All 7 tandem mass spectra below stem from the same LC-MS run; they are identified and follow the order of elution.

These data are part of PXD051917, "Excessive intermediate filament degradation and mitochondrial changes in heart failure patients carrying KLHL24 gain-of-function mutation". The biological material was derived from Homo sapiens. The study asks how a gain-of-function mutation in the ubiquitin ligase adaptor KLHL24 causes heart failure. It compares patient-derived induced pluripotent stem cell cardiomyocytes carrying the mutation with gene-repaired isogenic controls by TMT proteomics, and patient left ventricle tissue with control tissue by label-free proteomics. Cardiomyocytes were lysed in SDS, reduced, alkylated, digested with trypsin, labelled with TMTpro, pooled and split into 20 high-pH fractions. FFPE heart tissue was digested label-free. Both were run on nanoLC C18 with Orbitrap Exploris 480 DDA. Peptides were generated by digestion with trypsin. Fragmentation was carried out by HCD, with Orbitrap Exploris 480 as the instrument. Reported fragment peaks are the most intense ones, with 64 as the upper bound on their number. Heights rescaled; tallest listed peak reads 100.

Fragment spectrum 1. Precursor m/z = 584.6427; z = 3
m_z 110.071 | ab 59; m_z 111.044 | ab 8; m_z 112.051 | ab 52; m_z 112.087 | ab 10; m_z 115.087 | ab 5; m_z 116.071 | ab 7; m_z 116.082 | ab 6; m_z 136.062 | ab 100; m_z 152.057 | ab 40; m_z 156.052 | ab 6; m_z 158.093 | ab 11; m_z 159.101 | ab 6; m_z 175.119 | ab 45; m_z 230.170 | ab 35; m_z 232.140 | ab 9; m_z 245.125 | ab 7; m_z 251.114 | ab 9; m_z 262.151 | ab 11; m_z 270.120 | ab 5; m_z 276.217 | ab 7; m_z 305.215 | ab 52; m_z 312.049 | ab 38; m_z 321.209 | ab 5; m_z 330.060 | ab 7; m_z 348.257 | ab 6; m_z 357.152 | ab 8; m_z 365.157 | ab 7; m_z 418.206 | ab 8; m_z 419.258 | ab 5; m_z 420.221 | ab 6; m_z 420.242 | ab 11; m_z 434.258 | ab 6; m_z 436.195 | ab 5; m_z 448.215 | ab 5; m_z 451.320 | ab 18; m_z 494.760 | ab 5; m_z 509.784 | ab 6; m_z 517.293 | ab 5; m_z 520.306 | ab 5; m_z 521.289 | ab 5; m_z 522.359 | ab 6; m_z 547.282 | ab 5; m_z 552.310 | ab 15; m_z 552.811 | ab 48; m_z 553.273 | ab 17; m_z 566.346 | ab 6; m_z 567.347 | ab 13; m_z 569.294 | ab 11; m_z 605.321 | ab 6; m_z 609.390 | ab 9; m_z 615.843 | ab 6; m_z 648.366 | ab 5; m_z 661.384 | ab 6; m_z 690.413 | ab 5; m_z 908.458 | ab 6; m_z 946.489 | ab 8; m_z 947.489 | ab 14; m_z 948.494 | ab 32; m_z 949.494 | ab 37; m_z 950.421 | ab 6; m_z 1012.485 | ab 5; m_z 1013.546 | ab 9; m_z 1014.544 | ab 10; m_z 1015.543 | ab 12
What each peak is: y1 (451.320), y2 (522.359), y3 (609.390), b2 (251.114), b3 (365.157), b4 (436.195), Imm-H (110.071), whole tag (305.215)
Proposed sequence: [Acetyl]-AHNAGAAAAAGTHSAK[TMTpro]
ID confidence: 90%
Close rivals: none
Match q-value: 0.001
Residues the ladder does not order: A1-H2, G5-H13

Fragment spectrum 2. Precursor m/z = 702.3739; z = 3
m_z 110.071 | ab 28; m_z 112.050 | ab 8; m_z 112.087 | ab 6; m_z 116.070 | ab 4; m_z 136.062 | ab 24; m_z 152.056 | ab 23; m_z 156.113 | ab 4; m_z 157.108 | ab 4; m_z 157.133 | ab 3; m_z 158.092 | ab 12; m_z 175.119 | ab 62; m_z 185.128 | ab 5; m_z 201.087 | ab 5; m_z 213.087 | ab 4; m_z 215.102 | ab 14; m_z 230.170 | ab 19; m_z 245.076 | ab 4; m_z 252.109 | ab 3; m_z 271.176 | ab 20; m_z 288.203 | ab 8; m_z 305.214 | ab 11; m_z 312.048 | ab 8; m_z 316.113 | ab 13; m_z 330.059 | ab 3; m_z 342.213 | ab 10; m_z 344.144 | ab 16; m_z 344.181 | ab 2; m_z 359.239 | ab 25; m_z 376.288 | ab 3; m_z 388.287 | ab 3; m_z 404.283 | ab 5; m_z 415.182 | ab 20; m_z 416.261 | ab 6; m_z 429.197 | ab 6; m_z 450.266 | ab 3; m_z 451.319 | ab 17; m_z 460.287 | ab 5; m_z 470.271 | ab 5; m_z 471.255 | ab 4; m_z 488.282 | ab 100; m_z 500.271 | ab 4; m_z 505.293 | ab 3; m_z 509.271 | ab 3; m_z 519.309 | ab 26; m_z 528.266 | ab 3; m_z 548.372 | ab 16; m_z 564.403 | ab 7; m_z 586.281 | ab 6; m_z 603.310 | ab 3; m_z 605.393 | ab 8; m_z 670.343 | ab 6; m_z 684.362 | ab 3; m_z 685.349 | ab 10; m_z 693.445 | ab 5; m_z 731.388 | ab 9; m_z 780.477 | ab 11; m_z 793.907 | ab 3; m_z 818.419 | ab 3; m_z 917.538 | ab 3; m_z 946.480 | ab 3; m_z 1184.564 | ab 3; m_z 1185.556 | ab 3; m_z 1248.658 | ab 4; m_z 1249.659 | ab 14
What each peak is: y1 (451.319), y2 (564.403), y3 (693.445), y4 (780.477), y5 (917.538), y11++ (793.907), b1 (404.283), b2 (519.309), b4 (731.388), b5 (818.419), b6 (946.480), y5-H2O++ (450.266), a1 (376.288), Imm-H (110.071), whole tag (305.214)
Proposed sequence: [TMTpro]-VDPDSQQNHSEIK[TMTpro]
ID confidence: 99%
Close rivals: none
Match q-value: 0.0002
Residues the ladder does not order: P3-D4, Q7-N8

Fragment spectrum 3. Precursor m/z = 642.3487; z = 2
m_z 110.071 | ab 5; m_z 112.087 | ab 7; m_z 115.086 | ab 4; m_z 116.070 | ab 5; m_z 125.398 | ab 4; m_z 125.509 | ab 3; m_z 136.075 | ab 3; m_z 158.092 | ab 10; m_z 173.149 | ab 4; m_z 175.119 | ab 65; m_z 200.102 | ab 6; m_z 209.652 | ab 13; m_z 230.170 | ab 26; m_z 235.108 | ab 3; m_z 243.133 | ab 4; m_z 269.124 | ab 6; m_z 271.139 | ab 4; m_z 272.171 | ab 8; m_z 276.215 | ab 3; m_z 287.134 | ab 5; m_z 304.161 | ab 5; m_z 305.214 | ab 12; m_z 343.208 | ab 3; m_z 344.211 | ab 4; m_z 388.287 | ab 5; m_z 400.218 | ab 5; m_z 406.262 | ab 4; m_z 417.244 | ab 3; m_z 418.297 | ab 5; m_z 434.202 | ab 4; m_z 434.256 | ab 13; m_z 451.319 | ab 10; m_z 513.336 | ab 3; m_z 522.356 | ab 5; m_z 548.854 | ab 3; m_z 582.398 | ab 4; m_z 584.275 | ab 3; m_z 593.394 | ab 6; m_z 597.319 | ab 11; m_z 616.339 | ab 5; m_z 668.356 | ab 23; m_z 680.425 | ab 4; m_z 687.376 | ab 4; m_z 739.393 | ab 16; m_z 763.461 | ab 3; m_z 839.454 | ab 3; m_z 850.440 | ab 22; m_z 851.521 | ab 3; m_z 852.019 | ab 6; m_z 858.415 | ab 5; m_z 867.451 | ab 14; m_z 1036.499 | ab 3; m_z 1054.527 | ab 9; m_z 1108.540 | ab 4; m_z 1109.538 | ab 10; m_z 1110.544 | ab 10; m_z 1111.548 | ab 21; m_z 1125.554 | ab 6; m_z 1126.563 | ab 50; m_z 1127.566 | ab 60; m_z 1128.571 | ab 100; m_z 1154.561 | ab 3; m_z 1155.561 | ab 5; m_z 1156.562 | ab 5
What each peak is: y1 (175.119), y2 (304.161), y3 (417.244), y5 (616.339), y6 (687.376), y7 (850.440), b1 (434.256), b2 (597.319), b3 (668.356), b4 (739.393), b5 (867.451), y1-NH3 (158.092), y2-NH3 (287.134), y3-NH3 (400.218), a1 (406.262), a5 (839.454), int AAQ (271.139), int YAAQ (434.202), Imm-R-NH3 (112.087), Imm-Y (136.075), whole tag (305.214)
Proposed sequence: [TMTpro]-EYAAQLER
ID confidence: 99%
Close rivals: none
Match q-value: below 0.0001
Residues the ladder does not order: none

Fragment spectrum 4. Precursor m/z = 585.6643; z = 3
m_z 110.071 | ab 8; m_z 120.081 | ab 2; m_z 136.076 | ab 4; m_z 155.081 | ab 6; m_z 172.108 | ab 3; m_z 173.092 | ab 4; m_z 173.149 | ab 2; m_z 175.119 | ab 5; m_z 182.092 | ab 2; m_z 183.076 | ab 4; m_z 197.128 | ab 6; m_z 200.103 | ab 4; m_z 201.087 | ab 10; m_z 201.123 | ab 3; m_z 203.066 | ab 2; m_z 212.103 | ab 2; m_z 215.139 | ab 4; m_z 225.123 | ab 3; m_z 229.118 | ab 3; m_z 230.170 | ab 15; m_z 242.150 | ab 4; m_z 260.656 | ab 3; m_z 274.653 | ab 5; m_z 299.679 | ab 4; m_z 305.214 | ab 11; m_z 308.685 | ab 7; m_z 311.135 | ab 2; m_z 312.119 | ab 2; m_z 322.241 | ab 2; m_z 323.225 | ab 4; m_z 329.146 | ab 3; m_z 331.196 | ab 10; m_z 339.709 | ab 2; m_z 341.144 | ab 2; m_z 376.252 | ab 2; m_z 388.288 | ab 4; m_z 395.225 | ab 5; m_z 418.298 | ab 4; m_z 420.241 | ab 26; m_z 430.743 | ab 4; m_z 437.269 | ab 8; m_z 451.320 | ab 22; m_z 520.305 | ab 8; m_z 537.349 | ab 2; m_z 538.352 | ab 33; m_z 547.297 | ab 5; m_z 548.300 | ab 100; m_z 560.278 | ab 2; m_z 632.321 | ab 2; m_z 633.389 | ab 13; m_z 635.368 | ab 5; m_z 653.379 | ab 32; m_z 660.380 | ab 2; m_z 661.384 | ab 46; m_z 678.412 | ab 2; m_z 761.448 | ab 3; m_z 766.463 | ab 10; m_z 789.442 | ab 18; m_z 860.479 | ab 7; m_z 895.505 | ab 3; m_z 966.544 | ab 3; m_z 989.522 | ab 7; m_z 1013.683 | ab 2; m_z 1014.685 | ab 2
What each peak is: y1 (451.320), y2 (538.352), y3 (653.379), y4 (766.463), y5 (895.505), y6 (966.544), b1 (420.241), b2 (548.300), b3 (661.384), b4 (789.442), b5 (860.479), b6 (989.522), y3-H2O (635.368), a2 (520.305), a3 (633.389), a4 (761.448), int QA-CO (172.108), int AE-CO (173.092), int AE-H2O (183.076), int QA (200.103), int AE (201.087), int LD-CO (201.123), int DS (203.066), int LD (229.118), int QI (242.150), int QAE-H2O (311.135), int QAE (329.146), whole tag (305.214)
Proposed sequence: [TMTpro]-DQIQAELDSK[TMTpro]
ID confidence: 99%
Close rivals: none
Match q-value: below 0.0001
Residues the ladder does not order: none

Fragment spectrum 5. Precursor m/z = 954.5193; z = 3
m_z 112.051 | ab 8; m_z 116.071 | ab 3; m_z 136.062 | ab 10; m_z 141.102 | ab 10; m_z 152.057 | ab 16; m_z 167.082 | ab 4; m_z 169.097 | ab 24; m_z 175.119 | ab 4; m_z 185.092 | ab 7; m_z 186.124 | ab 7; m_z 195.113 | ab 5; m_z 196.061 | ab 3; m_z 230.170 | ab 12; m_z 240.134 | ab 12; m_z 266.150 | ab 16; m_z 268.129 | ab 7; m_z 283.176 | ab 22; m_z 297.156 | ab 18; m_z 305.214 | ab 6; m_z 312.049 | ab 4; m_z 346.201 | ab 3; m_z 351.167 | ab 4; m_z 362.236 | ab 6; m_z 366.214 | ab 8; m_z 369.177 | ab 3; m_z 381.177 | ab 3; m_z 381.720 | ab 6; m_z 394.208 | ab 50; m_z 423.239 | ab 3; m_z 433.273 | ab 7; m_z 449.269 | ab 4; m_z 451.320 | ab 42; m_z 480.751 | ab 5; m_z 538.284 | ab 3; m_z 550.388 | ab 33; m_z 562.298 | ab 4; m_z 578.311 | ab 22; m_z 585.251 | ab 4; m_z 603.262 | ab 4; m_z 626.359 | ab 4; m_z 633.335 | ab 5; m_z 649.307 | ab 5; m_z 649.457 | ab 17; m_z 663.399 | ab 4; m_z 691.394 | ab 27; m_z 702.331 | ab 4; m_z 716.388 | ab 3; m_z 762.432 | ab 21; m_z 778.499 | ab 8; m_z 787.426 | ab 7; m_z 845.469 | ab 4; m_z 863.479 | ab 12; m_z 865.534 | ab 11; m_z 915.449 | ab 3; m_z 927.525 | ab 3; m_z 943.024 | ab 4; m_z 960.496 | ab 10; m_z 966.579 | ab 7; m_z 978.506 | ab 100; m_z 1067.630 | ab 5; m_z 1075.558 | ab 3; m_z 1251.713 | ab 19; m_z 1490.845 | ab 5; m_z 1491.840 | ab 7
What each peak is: y1 (451.320), y2 (550.388), y3 (649.457), y4 (778.499), y5 (865.534), y5++ (433.273), y6 (966.579), y7 (1067.630), y9 (1251.713), y9++ (626.359), y12 (1490.845), y14++ (845.469), b1 (362.236), b2 (449.269), b3 (578.311), b4 (691.394), b5 (762.432), b6 (863.479), b7 (978.506), b8 (1075.558), b7-H2O (960.496), a4 (663.399), int PA-CO (141.102), int PS-H2O (167.082), int PA (169.097), int PS (185.092), int PP (195.113), int PAA (240.134), int PPA (266.150), int PAQ (297.156), int DPPA (381.177), int PPAQ (394.208), int PPAQPA (562.298), int PSTTSE (603.262), whole tag (305.214), y12 M+1 (1491.840)
Proposed sequence: [TMTpro]-GSELATDPPAQPAAPSTTSEVVK[TMTpro]
ID confidence: 99%
Close rivals: none
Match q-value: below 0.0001
Residues the ladder does not order: A10-Q11, P12-A14, P15-S16

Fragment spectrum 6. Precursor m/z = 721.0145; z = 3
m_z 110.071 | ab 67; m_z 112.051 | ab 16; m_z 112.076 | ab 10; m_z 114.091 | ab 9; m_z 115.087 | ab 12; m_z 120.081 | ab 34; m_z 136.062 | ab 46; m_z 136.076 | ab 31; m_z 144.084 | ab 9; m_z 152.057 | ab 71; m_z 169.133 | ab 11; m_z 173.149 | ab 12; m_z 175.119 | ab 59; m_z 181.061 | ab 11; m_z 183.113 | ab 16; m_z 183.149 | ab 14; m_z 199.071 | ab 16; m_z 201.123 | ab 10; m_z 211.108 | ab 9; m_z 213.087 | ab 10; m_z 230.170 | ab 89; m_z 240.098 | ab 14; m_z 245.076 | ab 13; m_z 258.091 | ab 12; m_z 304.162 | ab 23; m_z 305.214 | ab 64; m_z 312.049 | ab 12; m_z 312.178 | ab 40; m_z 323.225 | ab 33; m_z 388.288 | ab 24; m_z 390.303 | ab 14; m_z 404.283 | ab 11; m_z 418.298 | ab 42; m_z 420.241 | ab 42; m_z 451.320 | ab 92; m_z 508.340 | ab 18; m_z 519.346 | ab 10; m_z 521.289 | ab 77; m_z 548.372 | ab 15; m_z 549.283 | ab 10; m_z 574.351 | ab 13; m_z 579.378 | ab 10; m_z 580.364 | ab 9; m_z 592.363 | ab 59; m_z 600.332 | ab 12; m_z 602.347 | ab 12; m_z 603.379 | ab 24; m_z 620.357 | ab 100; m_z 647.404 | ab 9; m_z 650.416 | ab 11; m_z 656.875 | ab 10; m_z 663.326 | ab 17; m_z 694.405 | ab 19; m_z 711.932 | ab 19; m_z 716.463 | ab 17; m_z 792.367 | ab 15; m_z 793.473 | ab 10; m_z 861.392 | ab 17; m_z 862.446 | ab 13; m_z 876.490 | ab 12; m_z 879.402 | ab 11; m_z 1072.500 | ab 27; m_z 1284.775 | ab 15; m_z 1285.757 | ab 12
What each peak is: y1 (175.119), y2 (312.178), y9 (1072.500), b1 (420.241), b2 (549.283), b3 (663.326), b4 (792.367), b5 (879.402), b5-H2O (861.392), a2 (521.289), Imm-H (110.071), Imm-F (120.081), whole tag (305.214)
Proposed sequence: [TMTpro]-DENESPIPC[Carbamidomethyl]FLAGDHR
ID confidence: 99%
Close rivals: none
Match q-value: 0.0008
Residues the ladder does not order: P6-I7, P8-D14

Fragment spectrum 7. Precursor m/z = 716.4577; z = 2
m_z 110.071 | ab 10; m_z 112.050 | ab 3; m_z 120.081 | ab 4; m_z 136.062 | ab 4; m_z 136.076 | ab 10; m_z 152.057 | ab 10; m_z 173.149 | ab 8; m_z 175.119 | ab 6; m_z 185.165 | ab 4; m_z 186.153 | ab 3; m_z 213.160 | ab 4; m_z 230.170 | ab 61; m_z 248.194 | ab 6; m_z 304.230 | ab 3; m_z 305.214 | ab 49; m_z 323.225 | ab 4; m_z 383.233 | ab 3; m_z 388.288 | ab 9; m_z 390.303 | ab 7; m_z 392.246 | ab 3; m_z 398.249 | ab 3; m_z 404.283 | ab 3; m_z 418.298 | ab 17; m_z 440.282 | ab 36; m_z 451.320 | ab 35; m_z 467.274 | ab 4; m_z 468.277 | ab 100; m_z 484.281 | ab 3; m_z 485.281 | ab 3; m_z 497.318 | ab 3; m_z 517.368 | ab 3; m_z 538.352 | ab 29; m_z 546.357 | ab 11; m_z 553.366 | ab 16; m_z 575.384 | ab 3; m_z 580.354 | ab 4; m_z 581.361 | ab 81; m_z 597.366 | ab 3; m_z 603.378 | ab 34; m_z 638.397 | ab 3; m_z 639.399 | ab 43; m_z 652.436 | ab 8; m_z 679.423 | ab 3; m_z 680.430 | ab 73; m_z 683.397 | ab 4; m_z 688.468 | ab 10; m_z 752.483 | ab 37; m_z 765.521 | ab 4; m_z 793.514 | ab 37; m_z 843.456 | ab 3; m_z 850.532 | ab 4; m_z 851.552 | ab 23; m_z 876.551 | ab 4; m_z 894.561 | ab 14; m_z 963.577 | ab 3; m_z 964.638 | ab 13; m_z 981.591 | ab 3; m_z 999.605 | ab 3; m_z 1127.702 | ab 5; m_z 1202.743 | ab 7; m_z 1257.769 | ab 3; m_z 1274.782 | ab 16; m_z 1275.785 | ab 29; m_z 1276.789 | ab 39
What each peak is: y1 (451.320), y2 (538.352), y3 (639.399), y4 (752.483), y5 (851.552), y6 (964.638), b1 (468.277), b2 (581.361), b3 (680.430), b4 (793.514), b5 (894.561), b6 (981.591), b5-H2O (876.551), b6-H2O (963.577), a1 (440.282), a2 (553.366), a3 (652.436), a4 (765.521), int IV-CO (185.165), int IV (213.160), Imm-Y (136.076), whole tag (305.214)
Proposed sequence: [TMTpro]-YIVLTSK[TMTpro]
ID confidence: 99%
Close rivals: none
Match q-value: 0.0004
Residues the ladder does not order: none